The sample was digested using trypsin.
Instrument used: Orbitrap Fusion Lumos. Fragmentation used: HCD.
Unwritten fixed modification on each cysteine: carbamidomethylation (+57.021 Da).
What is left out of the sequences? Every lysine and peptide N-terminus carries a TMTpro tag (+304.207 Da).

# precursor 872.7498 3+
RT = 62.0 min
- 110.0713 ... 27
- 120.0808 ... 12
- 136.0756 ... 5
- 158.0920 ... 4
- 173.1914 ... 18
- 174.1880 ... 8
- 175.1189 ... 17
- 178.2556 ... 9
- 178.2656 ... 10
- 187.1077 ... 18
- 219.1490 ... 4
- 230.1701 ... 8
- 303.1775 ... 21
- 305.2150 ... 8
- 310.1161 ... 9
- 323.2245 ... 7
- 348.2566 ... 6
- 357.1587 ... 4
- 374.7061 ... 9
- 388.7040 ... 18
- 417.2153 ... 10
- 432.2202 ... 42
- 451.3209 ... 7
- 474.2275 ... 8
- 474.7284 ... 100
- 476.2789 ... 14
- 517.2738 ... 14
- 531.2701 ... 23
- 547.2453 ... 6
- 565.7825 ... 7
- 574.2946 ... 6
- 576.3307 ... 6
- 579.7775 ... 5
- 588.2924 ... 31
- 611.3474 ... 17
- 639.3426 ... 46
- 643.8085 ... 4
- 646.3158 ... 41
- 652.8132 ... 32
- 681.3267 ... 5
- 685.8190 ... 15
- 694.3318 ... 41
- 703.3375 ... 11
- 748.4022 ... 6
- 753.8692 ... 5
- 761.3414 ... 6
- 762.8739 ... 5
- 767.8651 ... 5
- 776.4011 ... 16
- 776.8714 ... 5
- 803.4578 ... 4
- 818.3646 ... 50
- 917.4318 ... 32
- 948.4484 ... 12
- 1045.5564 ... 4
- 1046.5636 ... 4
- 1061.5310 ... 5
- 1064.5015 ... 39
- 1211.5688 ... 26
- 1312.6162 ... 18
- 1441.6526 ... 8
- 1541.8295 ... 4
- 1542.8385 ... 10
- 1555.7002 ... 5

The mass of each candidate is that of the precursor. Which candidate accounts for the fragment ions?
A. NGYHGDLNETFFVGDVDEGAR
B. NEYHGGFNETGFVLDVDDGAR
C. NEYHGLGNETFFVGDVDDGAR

Which one? A, NGYHGDLNETFFVGDVDEGAR. Matches (b and y ions) = 26 for A, 2 for B and 2 for C.

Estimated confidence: very high
Identified fragments: 110.0713 -> immonium H, 120.0808 -> immonium F, 136.0756 -> immonium Y, 158.0920 -> y1-NH3, 175.1189 -> y1, 303.1775 -> y3, 305.2150 -> cleaved tag, 310.1161 -> internal-HGD, 388.7040 -> b4²⁺, 417.2153 -> b5²⁺, 432.2202 -> y4, 474.7284 -> b6²⁺, 476.2789 -> b2, 531.2701 -> b7²⁺, 547.2453 -> y5, 579.7775 -> b8-NH3²⁺, 588.2924 -> b8²⁺, 611.3474 -> a3, 639.3426 -> b3, 643.8085 -> b9-H2O²⁺, 646.3158 -> y6, 652.8132 -> b9²⁺, 694.3318 -> b10-H2O²⁺, 703.3375 -> b10²⁺, 748.4022 -> a4, 761.3414 -> y7, 767.8651 -> b11-H2O²⁺, 776.4011 -> b4, 776.8714 -> b11²⁺, 818.3646 -> y8, 917.4318 -> y9, 948.4484 -> b6, 1061.5310 -> b7, 1064.5015 -> y10, 1211.5688 -> y11, 1312.6162 -> y12, 1441.6526 -> y13, 1555.7002 -> y14